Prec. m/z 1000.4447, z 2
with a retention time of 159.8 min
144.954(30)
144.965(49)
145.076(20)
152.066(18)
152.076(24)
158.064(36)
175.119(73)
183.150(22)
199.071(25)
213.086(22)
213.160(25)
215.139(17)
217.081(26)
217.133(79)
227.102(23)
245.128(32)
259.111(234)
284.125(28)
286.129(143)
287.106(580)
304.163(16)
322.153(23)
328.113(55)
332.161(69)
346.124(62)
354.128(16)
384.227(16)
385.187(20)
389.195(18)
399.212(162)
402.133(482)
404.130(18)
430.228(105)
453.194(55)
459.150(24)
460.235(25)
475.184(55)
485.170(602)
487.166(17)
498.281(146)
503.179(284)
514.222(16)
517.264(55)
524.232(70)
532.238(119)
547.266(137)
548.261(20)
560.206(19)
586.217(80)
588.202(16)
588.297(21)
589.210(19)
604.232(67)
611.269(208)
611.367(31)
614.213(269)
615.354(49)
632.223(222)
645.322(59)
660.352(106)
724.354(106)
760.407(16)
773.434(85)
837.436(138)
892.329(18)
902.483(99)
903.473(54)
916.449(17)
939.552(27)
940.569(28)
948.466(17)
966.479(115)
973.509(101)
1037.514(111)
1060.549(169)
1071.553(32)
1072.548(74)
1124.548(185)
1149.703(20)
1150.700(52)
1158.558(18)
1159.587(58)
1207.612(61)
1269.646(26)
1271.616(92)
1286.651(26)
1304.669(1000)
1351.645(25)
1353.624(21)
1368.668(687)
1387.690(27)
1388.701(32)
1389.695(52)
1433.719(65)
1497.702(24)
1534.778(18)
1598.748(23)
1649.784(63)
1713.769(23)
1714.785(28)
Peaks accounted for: y12-CH4SO (1304.669) | y12 (1368.668) | b4-H2O (485.170) | b2 (287.106) | b3 (402.133) | b4 (503.179) | b5-H2O (614.213) | a2 (259.111) | b5 (632.223) | y5 (611.269) | y10 (1124.548) | y10-CH4SO (1060.549) | y7 (837.436) | y5-CH4SO (547.266) | int. PFSAE (532.238) | y8 (966.479) | y9 (1037.514) | y6 (724.354) | y6-CH4SO (660.352) | y9-CH4SO (973.509) | y8-CH4SO (902.483) | y11 (1271.616) | y7-CH4SO (773.434) | int. PF-CO (217.133) | y1 (175.119) | y4 (524.232) | int. PFS (332.161) | a5 (604.232) | y13-CH4SO (1433.719) | y15-CH4SO (1649.784) | int. EDT (346.124) | y11-CH4SO (1207.612) | int. PFSAEL (645.322) | int. EDT-H2O (328.113) | y3 (453.194) | a4 (475.184) | b1 (158.064) | int. PF (245.128) | y15 iso1 (1714.785) | int. DT (217.081) | int. DT-H2O (199.071) | y4-CH4SO (460.235) | y12-NH3 (1351.645) | y13 (1497.702) | y2 (322.153) | y14 (1598.748) | y15 (1713.769) | int. EP (227.102) | y3-CH4SO (389.195) | y8-H2O (948.466)
Proposed sequence: [+26.0157]-MEDTEPFSAELLSAMM[+15.9949]R - 0.80 / [+26.0157]-MEDTEPFSAELLSAM[+15.9949]MR - 0.05
The site of the modification is ambiguous.
Measured neutral mass: 1998.875 Da

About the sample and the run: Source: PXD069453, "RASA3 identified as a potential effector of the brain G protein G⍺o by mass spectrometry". This sample is of Mus musculus origin. Sample details: material: whole brain lysate immunoprecipitate; treatment: anti-Gαo IP, GDP; dose: 100 µM nucleotide; extract: gel plug in-gel tryptic digest. Digestion: trypsin. Tandem mass spectra were obtained on Q Exactive Plus by means of HCD fragmentation.